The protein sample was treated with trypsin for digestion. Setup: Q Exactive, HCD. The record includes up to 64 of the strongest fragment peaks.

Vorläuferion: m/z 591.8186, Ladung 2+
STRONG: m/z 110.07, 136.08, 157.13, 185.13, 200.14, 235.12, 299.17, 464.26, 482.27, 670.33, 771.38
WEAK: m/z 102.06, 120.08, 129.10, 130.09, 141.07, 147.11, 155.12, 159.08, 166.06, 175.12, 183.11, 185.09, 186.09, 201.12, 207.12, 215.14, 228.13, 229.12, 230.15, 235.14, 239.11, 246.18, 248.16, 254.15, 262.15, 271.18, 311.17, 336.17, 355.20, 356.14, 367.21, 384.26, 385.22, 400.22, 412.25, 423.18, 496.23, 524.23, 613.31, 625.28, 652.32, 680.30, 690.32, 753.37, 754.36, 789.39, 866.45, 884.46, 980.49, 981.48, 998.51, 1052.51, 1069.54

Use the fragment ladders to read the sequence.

A neutral mass of 1181.623 Da follows from the precursor at m/z 591.8186 with charge 2+.

The y ions, taken from the C-terminus, build up from water plus a proton (19.018):
y1 147.11: +128.09 = K
y2 248.16: +101.05 = T
y3 385.22: +137.06 = H
y4 482.27: +97.05 = P
y5 613.31: +131.04 = M
y6 670.33: +57.02 = G
y7 771.38: +101.05 = T
y8 884.46: +113.08 = L/I
y9 998.51: +114.05 = N
y10 1069.54: +71.03 = A
From the last y ion up to MH+: 113.09 = L/I

b ladder from the N-terminus, baseline proton = 1.007:
b2 185.13: +184.12 = a gap that could be A + L/I
b3 299.17: +114.04 = N
b4 412.25: +113.08 = L/I

Assigned peptide LANLTGMPHTK, theoretical mass 1181.623 Da. The steps do not tell L from I, so the letters chosen there are not shown by the ladders.

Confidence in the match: almost certain
Annotation: y4+ (482.27) | y7+ (771.38) | b3+ (299.17) | int PH (235.12) | b2+ (185.13) | a2+ (157.13) | y6+ (670.33) | int NL-CO (200.14) | y4-H2O+ (464.26) | immonium H (110.07) | y8+ (884.46) | y9+ (998.51) | int AN (186.09) | int NL (228.13) | y1-H2O+ (129.10) | y2+ (248.16) | y7-H2O+ (753.37) | y1+ (147.11) | y1-NH3+ (130.09) | y3+ (385.22) | int PH-CO (207.12) | int PHT (336.17) | a4+ (384.26) | y10+ (1069.54) | y6-H2O+ (652.32) | int LT (215.14) | y3-H2O+ (367.21) | y9-NH3+ (981.48) | y5+ (613.31) | int TG-H2O (141.07) | int GMPH (423.18) | int TG (159.08) | y10-NH3+ (1052.51) | b4+ (412.25) | y2-H2O+ (230.15) | y8-H2O+ (866.45) | y9-H2O+ (980.49) | a3+ (271.18) | int HT (239.11)